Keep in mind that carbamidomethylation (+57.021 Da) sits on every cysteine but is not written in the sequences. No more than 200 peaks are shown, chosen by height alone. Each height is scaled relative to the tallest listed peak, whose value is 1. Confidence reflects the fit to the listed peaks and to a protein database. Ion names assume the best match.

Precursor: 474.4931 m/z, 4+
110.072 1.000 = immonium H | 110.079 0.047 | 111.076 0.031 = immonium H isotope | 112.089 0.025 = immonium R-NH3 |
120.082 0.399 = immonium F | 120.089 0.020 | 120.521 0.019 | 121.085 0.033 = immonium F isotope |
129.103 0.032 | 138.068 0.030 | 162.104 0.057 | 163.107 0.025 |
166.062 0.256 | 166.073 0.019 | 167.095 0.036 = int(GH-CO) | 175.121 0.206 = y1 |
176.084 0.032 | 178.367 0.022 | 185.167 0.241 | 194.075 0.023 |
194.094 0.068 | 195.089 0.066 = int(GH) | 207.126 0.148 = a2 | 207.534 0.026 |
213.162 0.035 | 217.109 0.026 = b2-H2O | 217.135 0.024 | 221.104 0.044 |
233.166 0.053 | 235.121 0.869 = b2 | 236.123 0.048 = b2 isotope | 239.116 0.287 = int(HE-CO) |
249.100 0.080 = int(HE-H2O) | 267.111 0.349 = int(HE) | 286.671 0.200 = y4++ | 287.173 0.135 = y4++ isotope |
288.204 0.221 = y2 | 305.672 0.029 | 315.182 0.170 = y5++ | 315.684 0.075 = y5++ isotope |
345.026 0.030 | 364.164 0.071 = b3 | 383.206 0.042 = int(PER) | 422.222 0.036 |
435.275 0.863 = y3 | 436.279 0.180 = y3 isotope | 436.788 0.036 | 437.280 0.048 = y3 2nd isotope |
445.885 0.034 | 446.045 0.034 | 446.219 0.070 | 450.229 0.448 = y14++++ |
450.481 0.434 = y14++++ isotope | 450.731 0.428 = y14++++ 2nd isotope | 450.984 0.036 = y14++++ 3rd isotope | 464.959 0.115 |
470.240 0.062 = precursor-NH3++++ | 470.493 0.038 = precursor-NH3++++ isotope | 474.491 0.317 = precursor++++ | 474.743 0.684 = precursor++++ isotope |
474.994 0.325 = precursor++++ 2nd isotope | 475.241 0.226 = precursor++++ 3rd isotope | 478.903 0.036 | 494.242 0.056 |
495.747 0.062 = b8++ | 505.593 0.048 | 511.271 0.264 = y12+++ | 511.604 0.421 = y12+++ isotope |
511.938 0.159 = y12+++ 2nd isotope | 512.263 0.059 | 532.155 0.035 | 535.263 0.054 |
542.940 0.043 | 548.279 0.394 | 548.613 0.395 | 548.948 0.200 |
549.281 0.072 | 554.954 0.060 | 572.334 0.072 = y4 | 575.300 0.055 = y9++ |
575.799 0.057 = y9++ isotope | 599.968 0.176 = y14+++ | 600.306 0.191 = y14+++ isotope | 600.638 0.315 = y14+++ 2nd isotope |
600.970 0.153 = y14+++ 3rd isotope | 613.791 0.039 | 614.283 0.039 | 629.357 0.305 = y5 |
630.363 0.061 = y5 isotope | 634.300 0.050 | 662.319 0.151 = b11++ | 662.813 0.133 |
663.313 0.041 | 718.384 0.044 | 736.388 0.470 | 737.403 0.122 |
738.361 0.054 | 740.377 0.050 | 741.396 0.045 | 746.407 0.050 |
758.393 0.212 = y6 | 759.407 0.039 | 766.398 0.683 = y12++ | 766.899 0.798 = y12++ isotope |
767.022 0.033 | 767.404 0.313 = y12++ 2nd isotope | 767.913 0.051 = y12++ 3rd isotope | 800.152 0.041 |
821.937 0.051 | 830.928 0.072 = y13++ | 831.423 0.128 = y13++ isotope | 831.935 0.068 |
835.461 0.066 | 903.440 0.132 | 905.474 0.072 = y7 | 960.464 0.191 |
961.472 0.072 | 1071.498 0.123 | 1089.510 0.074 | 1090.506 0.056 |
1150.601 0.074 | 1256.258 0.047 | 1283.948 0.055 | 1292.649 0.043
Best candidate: PHEPERPFFEGHFLR
Match confidence: 0.99
Not ruled out: none found
Modified residues: none
Chemical formula: C89H123N25O22
Matched intensity: 72%
Cleavages seen: 11 of 14
Protein's organism: Homo sapiens
Observed mass: 1893.943 Da
Order taken from the database: P4-R6, P7-F8

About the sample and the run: Biological source: Homo sapiens. Fragmentation method: HCD.